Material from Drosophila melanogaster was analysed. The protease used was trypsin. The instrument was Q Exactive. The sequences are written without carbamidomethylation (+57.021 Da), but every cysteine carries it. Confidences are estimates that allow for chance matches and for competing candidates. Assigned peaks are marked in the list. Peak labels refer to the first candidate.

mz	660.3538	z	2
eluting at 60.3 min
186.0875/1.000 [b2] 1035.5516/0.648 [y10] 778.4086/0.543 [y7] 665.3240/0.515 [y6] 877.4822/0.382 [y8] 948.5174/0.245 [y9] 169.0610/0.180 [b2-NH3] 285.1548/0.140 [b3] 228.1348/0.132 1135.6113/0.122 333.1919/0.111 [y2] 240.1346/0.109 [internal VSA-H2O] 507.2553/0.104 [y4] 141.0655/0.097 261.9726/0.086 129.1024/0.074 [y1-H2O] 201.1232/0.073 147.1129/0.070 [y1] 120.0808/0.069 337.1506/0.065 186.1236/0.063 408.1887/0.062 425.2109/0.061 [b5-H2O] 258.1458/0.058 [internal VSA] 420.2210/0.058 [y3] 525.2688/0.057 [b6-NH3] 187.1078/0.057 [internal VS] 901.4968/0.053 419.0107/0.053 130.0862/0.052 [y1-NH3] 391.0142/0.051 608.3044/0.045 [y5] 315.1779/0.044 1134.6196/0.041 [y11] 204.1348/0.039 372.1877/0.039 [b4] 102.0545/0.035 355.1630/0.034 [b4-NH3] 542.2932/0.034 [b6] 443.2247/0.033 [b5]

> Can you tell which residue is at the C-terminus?
K (lysine).

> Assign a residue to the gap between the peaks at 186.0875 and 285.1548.
The residue matching the gap of 99.0673 is valine (V), residue mass 99.0684.

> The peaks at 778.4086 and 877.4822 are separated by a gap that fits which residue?
The distance between the peaks is 99.0736, which fits the residue mass of valine (V), 99.0684.

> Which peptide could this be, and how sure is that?
ANVSAVLGTSSWK
Certainty: confident, 99%
Other contenders: none

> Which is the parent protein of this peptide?
Sodium/calcium exchanger Calx (Calx, Q9VDG5), residues 709 to 721.

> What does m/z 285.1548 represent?
The peak at m/z 285.1548 comes from b3, that is, the first 3 residues (ANV), charge 1+.